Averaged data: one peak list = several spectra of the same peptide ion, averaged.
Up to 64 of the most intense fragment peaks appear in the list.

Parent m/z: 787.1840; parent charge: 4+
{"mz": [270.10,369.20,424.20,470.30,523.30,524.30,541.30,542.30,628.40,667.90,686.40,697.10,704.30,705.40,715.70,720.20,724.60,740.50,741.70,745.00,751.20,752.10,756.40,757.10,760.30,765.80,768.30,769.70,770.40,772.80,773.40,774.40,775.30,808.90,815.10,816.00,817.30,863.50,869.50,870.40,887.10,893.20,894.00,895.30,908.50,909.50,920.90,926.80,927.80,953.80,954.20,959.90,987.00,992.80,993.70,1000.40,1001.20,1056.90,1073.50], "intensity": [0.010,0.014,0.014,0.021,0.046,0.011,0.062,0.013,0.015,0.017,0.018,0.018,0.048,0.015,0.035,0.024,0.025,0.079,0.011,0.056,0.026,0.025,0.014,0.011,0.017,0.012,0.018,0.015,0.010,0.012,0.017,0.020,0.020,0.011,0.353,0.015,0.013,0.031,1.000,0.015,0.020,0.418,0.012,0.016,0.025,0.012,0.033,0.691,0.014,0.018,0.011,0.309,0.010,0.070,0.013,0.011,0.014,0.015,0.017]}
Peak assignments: {"b5": 470.30, "b6-H2O": 523.30, "b6-H2O isotope": 524.30, "b6": 541.30, "b6 isotope": 542.30, "b7": 704.30, "b7 isotope": 705.40, "y23+++": 815.10, "y24+++": 869.50, "y25+++": 893.20, "y8": 908.50, "y8 isotope": 909.50, "y26+++": 926.80, "y27+++": 959.90}
Rank 1: GIVVTAYSPLGSPDRPSAKPEDPVLLEIPK 99%
Formula: C143H233N35O44 | Theoretical neutral mass: 3144.7071 Da | Backbone bonds with an ion: 6 of 29 | Order not shown by the fragments: G1-V3, S8-D22, P23-K30

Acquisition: The sample was prepared from Rattus norvegicus. For these spectra the fragmentation method was CID. The fragment scans are low resolution (about ±0.5 m/z).